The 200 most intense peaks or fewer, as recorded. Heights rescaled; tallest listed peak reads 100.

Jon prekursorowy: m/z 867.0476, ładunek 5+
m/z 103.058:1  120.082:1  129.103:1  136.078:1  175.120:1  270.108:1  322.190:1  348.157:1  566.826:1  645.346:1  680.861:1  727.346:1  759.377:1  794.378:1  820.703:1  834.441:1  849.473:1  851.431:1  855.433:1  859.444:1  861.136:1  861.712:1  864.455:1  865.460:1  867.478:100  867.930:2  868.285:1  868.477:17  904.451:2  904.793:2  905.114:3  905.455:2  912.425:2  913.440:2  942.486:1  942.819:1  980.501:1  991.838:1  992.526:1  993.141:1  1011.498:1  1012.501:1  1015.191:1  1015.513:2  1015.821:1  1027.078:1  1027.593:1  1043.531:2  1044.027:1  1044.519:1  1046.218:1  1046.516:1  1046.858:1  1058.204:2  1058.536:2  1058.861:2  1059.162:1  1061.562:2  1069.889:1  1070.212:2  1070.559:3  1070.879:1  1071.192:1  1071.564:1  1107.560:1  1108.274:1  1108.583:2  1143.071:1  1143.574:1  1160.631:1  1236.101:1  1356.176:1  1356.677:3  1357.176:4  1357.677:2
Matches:
1. IKGGYTVDLGGVEAFLPGSHVDLRPVPDMDALVGQEFEFR: 90%
Modifications: none
Calculated mass: 4330.1732 Da
Share of listed intensity explained: 14%
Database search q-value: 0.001
Protein match: Small ribosomal subunit protein bS1 (C3Y92_01540, A0A4P6HG13)
Location: 132-171
Observed mass: 4330.202 Da
Residues whose order the peaks leave open: I1-D8, L9-G11, F15-L16, P17-D30, G34-Q35, E36-E38
Marked peaks: 175.120 (y1), 322.190 (y2), 727.346 (y5), 912.425 (y7), 1011.498 (y8), 1356.176 (y24^2), 904.451 (y24^3), 834.441 (b8), 1061.562 (b11), 1160.631 (b12), 645.346 (b13^2), 680.861 (b14^2), 1046.218 (b30^3), 1069.889 (b31^3), 1107.560 (b32^3), 348.157 (internal EAF), 120.082 (immonium F), 136.078 (immonium Y), 904.793 (y24^3+i), 1012.501 (y8+i), 1356.677 (y24^2+i), 1357.176 (y24^2+2i), 1357.677 (y24^2+3i)

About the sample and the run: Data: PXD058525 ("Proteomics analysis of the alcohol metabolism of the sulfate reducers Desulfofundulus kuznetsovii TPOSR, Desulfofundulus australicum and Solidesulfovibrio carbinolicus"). Recorded for this sample: material: cells; genotype: wild type; treatment: electron donor: ethanol; dose: 20 mM; medium: sulfate basal medium with cobalt and vitamin B12; time: mid-exponential phase. Cleaved with trypsin. For these measurements the instrument was Orbitrap Exploris 480 and fragmentation was done by HCD.